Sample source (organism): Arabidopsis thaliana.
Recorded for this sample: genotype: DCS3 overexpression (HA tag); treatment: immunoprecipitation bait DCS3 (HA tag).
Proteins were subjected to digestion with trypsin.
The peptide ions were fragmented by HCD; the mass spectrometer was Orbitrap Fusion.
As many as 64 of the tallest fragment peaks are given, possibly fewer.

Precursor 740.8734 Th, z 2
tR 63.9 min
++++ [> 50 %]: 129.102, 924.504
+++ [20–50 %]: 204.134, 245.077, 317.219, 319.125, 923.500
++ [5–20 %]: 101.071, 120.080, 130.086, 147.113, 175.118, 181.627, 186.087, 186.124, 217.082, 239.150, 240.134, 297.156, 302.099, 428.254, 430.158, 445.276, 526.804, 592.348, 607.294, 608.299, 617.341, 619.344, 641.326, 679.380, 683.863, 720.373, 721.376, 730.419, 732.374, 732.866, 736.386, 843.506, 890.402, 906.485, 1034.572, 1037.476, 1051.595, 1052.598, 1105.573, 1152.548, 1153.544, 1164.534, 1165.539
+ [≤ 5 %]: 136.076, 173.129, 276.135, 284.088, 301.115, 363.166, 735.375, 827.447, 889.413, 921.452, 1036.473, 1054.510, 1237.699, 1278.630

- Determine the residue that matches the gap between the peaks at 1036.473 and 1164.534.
  The separation is 128.061, consistent with glutamine (Q) at residue mass 128.059.

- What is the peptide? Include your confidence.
  1. DEGQKPFSFQIGK - confident, 99%

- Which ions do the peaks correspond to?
  147.113	y1
204.134	y2
317.219	y3
445.276	y4
592.348	y5
679.380	y6
923.500	y8
1051.595	y9
245.077	b2
302.099	b3
430.158	b4
889.413	b8
1036.473	b9
1164.534	b10
129.102	y1-H2O
130.086	y1-NH3
186.124	y2-H2O
428.254	y4-NH3
1034.572	y9-NH3
284.088	b3-H2O
217.082	a2
363.166	int SFQ
720.373	int PFSFQI
101.071	immonium Q
120.080	immonium F

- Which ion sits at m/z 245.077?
  Peak m/z 245.077 -> b2: the first 2 residues (DE), charge 1+.

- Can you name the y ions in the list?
  y1, y2, y3, y4, y5, y6, y8 and y9.

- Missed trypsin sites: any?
  Zero.